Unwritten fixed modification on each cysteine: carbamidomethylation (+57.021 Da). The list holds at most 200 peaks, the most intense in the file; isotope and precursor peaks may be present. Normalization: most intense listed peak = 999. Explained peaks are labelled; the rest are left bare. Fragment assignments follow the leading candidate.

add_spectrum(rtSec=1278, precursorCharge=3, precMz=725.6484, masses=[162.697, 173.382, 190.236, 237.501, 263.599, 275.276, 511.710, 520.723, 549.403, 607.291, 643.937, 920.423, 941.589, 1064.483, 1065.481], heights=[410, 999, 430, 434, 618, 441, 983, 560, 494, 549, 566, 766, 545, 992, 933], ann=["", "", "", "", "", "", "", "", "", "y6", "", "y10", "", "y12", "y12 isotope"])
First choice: M(+15.99)AGGVM(+15.99)TCVTAGSGANACGSGVK
Estimated probability: 60%

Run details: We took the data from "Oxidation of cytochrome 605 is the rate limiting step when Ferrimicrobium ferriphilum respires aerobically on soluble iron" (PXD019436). organism=Ferrimicrobium acidiphilum DSM 19497. Cells lysed in 1% SDS with sonication, reduced with TCEP, alkylated with iodoacetamide, chloroform-methanol precipitated, trypsin digested, SepPak cleaned, basic reverse phase fractionated into 12 fractions; nano C18 LC on Orbitrap Fusion, DDA HCD. The proteins underwent trypsin digestion. How were the spectra acquired? On Orbitrap Fusion, using HCD.